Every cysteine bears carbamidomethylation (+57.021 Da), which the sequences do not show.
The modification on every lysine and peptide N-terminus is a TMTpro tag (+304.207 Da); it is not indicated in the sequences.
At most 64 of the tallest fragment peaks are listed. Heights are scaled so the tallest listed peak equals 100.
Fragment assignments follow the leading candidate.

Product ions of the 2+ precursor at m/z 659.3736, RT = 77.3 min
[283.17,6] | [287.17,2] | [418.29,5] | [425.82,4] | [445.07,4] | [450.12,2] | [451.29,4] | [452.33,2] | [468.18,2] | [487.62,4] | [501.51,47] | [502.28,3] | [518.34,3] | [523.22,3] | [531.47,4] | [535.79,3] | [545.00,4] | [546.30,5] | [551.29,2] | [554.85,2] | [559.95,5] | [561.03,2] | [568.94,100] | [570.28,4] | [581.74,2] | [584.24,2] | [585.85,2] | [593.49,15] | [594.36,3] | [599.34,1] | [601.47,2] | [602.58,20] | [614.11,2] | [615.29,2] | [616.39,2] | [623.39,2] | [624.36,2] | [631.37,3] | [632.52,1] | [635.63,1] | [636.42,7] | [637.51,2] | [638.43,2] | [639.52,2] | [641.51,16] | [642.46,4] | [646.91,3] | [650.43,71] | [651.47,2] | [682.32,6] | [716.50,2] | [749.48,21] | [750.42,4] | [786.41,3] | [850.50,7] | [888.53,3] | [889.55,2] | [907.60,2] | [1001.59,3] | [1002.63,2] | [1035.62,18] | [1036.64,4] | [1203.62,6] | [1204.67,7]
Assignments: y2 +TY (283.17); y6 (682.32); b2 +AF (523.22); b3 +I (636.42); b4 +I (749.48); b5 +T (850.50); b6 +G (907.60); b7 +Q (1035.62); p-H2O 2+ (650.43); b3 M+1 (637.51); b4 M+1 (750.42); b7 M+1 (1036.64)
Call: AFIITGQTY 99%
Calculated mass: 1316.7301 Da | Precursor error: +1.9 ppm | Share of listed intensity explained: 31% | Bonds covered: 6 of 8 | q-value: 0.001 | Source protein: Adenylosuccinate lyase (ADSL, P30566) | Protein positions: 235-243 | Organism: Homo sapiens | Peptide ends: one end was not made by the enzyme | Order not shown by the fragments: A1-F2, T8-Y9

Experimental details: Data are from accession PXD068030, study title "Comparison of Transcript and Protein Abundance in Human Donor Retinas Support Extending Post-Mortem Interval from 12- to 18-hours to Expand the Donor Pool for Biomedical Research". The specimen is from Homo sapiens. Sample details: material: retina (macular punch inferior to fovea); mixed in multiplex: post-mortem interval 12 h and 18 h, 7 donors; fraction: high pH fraction 30% acetonitrile. Enzymatic digestion was performed using trypsin. The fragmentation method was CID, and the measurements were made on Orbitrap Eclipse. Fragment masses are of low resolution, good to about 0.5 m/z.